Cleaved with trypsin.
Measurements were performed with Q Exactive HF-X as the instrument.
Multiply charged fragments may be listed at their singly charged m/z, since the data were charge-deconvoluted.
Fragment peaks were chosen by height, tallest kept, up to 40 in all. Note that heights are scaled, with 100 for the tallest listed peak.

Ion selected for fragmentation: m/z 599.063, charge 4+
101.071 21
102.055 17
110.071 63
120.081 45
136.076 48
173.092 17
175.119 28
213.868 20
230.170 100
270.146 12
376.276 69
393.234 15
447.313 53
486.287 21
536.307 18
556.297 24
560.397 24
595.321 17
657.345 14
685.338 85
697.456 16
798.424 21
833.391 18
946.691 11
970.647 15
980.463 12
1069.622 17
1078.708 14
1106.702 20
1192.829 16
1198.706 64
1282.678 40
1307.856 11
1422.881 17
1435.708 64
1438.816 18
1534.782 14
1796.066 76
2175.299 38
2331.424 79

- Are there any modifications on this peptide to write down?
  The answer is yes: a TMT 6/10/11-plex tag on the N-terminus, carbamidomethylation on C12 and a TMT 6/10/11-plex tag on K16.

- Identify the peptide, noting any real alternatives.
  (+229.16)-YYEIQNAPEQAC(+57.02)HLAK(+229.16) (0.99)

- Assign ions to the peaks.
  101.071 Imm-Q | 102.055 Imm-E | 110.071 Imm-H | 136.076 Imm-Y | 230.170 whole tag | 376.276 y1 | 393.234 b1 | 447.313 y2 | 556.297 b2 | 560.397 y3 | 657.345 a3 | 685.338 b3 | 697.456 y4 | 798.424 b4 | 1282.678 y9

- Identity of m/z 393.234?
  The peak at m/z 393.234 is the ion b1, which here means the first residue (Y), charge 1+.

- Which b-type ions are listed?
  b1, b2, b3 and b4.